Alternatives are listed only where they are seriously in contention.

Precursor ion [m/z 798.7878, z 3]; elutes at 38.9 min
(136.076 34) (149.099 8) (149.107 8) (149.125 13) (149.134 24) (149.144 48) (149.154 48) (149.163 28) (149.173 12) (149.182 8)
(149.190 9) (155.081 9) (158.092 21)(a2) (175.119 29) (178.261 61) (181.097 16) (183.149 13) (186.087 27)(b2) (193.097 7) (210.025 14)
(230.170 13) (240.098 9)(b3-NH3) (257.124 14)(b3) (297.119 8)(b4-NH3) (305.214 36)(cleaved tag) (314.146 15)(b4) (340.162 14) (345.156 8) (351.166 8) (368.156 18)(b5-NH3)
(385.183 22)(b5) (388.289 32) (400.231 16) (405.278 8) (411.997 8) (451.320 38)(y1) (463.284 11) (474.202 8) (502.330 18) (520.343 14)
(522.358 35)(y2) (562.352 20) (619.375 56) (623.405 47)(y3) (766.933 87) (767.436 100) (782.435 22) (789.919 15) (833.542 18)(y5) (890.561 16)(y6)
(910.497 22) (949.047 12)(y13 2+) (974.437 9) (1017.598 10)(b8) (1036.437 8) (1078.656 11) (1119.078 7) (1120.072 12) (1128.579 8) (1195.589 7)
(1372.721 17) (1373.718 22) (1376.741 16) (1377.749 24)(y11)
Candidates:
* NAAGAISK(+304.21)PSDSTGPITAK(+304.21): 99%
Mods: a TMTpro tag on K8 and a TMTpro tag on K19 | Share of listed intensity explained: 27% | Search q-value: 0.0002 | Source protein: Titin (Ttn, A2ASS6) | Position in protein: 25388-25406 | Residues the ladder does not order: N1-A2, S7-K8, P9-T13, P15-I16

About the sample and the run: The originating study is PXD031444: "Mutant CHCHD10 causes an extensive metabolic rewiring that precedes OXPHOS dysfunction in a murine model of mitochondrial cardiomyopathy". The material is from Mus musculus. Sample details: material: heart. The protease here was trypsin. The fragmentation method was HCD, and the measurements were made on Orbitrap Fusion Lumos.